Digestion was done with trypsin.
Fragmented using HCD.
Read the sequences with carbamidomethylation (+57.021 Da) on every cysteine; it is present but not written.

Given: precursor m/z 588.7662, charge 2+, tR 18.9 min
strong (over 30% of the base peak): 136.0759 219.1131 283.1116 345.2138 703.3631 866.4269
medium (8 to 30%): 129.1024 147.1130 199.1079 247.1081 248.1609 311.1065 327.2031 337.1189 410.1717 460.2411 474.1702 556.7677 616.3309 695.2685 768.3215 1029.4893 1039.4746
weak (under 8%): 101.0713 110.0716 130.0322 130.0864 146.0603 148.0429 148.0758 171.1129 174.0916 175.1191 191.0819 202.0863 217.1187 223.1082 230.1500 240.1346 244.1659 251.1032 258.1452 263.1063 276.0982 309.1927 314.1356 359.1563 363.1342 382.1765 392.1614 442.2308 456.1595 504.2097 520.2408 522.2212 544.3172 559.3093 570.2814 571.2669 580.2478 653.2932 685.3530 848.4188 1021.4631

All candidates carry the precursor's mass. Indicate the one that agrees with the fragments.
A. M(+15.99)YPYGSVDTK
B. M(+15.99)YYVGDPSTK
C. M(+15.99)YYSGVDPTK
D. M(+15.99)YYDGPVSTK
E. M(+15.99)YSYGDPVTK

C = M(+15.99)YYSGVDPTK.

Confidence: 0.99
Peak annotations:
129.1024  y1-H2O
130.0864  y1-NH3
136.0759  immonium Y
147.1130  y1
171.1129  int. PT-CO
199.1079  int. PT
223.1082  int. YS-CO
230.1500  y2-H2O
247.1081  b2-CH4SO
248.1609  y2
251.1032  int. YS
283.1116  a2
311.1065  b2
314.1356  int. DPT
327.2031  y3-H2O
345.2138  y3
359.1563  int. SGVD
410.1717  b3-CH4SO
442.2308  y4-H2O
456.1595  b3-H2O
460.2411  y4
474.1702  b3
556.7677  prec-CH4SO(2+)
559.3093  y5
580.2478  prec-NH3(2+)
616.3309  y6
653.2932  b6-CH4SO
685.3530  y7-H2O
703.3631  y7
768.3215  b7-CH4SO
848.4188  y8-H2O
866.4269  y8
1029.4893  y9